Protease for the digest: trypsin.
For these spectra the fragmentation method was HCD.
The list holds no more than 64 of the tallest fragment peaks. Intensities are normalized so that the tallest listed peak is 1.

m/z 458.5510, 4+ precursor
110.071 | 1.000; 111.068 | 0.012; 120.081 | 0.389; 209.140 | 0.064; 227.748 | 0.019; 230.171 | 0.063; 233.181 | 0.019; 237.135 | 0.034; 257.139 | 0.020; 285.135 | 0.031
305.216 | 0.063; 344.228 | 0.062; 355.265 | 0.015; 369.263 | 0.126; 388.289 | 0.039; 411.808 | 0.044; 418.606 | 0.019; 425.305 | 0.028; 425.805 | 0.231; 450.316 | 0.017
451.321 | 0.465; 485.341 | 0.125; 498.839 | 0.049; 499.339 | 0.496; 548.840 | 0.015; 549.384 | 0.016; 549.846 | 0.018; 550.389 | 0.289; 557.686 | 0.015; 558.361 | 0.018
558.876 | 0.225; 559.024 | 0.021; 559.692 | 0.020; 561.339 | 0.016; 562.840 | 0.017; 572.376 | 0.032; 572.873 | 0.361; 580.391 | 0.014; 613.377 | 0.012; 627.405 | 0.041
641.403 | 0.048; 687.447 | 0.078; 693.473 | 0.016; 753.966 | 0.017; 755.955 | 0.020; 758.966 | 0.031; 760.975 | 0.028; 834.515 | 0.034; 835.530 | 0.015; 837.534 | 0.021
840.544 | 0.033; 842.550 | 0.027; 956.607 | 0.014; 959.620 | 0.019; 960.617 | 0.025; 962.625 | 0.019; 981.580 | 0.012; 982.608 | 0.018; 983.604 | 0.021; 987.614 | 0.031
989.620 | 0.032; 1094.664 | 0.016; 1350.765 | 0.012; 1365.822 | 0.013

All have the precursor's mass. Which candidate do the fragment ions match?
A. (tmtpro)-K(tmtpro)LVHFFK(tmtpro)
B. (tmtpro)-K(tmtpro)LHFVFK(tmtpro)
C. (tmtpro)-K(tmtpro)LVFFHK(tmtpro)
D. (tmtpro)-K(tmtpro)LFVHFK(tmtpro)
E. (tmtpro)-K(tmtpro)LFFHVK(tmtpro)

E fits best. Count the b and y ions that match: 5 for A, 5 for B, 5 for C, 7 for D and 12 for E.

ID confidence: high
Ion assignments: 110.071 (H immonium) | 120.081 (F immonium) | 209.140 (int. HV-CO) | 237.135 (int. HV) | 257.139 (int. FH-CO) | 285.135 (int. FH) | 305.216 (cleaved tag) | 344.228 (y3++) | 369.263 (b1++) | 425.805 (b2++) | 451.321 (y1) | 499.339 (b3++) | 550.389 (y2) | 572.873 (b4++) | 641.403 (b5++) | 687.447 (y3) | 834.515 (y4) | 981.580 (y5) | 1094.664 (y6)